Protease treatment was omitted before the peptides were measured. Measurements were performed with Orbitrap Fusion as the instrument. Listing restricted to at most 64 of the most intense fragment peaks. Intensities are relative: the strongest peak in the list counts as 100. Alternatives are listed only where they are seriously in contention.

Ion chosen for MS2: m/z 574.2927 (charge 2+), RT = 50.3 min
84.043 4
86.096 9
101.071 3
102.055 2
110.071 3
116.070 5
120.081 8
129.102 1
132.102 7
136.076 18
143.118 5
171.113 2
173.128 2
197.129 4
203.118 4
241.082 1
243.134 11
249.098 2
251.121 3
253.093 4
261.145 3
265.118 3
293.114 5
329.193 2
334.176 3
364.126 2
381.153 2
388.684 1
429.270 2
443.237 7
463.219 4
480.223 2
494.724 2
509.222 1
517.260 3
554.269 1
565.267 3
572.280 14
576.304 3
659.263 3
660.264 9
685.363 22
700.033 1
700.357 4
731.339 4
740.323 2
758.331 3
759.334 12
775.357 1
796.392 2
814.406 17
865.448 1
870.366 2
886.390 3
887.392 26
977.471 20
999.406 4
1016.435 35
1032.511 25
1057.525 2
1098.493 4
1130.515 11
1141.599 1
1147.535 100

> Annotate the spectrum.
{"y1 +P": 116.070, "y3 +GR": 329.193, "y4 +N": 443.237, "y5 +E": 572.280, "y6 +I": 685.363, "y7 +E": 814.406, "y8 +Y": 977.471, "b2 +GL": 171.113, "b3 +Y": 334.176, "b4 +E": 463.219, "b5 +I": 576.304, "b9": 1032.511, "y5-H2O": 554.269, "y7-H2O": 796.392, "a2": 143.118, "imm(E-H2O)": 84.043, "imm(L/I)": 86.096, "imm(E)": 102.055, "imm(Y)": 136.076}

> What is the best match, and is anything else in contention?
{"GLYEIENGRP": "99%"}

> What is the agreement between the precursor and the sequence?
Referenced to the computed m/z of 574.2907, the error is +3.4 ppm.

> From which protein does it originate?
ADP-ribose pyrophosphatase, mitochondrial (NUDT9, Q9BW91), residues 138 to 147.